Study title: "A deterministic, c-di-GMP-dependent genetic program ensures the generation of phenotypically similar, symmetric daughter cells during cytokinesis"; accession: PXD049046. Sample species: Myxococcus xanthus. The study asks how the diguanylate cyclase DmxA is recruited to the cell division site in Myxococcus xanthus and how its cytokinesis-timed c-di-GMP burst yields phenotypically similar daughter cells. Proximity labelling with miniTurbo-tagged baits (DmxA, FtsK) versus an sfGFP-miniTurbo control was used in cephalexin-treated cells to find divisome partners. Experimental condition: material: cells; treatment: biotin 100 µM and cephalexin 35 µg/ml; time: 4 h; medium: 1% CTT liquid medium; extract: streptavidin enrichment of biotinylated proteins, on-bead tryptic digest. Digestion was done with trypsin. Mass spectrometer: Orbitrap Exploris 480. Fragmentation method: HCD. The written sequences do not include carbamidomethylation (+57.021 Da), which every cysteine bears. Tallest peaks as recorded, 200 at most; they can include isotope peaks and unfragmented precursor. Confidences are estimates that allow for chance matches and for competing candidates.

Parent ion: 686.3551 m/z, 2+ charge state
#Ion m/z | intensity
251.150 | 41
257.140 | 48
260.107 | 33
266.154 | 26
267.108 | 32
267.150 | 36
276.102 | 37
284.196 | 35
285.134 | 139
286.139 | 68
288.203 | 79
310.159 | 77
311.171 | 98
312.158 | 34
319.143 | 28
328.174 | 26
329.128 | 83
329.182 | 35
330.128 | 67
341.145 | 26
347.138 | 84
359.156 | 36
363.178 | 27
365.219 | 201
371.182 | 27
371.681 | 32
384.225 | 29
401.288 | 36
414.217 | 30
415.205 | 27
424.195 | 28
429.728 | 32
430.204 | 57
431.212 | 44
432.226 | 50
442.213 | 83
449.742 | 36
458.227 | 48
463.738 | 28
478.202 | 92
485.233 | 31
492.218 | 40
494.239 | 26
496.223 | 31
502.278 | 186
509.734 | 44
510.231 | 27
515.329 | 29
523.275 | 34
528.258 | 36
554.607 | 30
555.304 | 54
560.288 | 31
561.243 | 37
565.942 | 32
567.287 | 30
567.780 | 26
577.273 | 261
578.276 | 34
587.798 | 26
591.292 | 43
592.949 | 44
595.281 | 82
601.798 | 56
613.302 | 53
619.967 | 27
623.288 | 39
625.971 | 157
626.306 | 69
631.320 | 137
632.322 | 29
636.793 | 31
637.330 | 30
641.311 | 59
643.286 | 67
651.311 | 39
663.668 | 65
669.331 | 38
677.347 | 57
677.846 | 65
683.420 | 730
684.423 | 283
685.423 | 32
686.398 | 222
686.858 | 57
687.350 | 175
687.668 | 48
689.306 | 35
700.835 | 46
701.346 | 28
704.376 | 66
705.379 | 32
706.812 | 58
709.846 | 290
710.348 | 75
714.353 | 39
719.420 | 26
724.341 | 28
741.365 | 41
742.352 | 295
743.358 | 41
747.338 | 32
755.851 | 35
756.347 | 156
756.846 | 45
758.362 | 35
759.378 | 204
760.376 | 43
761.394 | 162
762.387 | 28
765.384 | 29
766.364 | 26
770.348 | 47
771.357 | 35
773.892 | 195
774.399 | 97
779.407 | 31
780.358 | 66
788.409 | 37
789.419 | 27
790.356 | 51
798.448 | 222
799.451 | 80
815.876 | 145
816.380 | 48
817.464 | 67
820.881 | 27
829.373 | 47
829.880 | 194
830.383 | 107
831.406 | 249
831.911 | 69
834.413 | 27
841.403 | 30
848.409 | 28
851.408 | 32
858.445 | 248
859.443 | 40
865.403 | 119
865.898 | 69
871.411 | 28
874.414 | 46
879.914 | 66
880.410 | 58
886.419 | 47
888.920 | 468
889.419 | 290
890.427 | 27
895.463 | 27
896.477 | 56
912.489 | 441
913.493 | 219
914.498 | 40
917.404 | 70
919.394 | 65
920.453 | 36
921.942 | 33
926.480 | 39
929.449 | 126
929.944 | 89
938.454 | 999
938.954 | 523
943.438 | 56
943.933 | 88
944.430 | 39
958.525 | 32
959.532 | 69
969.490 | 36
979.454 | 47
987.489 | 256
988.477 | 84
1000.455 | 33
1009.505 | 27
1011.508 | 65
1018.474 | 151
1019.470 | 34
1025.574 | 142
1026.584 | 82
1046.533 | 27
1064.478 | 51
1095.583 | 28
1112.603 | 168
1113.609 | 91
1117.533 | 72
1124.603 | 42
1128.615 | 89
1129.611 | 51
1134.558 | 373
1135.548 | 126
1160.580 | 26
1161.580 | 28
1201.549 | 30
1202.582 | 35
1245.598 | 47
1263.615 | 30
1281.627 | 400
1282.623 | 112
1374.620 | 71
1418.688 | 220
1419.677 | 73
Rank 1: AGMSLNDPANLIR, almost certain
PTMs: none | Theoretical neutral mass: 1370.6976 Da | Precursor error: -1.4 ppm | Share of listed intensity explained: 18% | Backbone bonds with an ion: 8 of 12 | From protein: Lipoprotein (MXAN_4844, Q1D2W8) | Observed mass: 1370.696 Da | Stretches of unproven order: A1-M3, P8-A9, I12-R13
Fragment matches: 260.107 [b3] | 288.203 [y2] | 319.143 [a4] | 329.128 [b4-H2O] | 347.138 [b4] | 401.288 [y3] | 442.213 [b5-H2O] | 515.329 [y4] | 677.347 [p-H2O^2+] | 677.846 [p-NH3^2+] | 683.420 [y6] | 684.423 [y6 iso1] | 685.423 [y6 iso2] | 798.448 [y7] | 799.451 [y7 iso1] | 895.463 [y8-NH3] | 912.489 [y8] | 913.493 [y8 iso1] | 914.498 [y8 iso2] | 1025.574 [y9] | 1026.584 [y9 iso1] | 1095.583 [y10-NH3] | 1112.603 [y10] | 1113.609 [y10 iso1]
Another precursor seems to contribute: AIVDDKHFFEVQEHFAK/3 at m/z 687.35, with 284.196 [b3] | 365.219 [y3] | 502.278 [y4] | 631.320 [y5] | 759.378 [y6] | 779.407 [b7] | 858.445 [y7] | 987.489 [y8] | 1134.558 [y9] | 1202.582 [b10] | 1281.627 [y10] | 1418.688 [y11]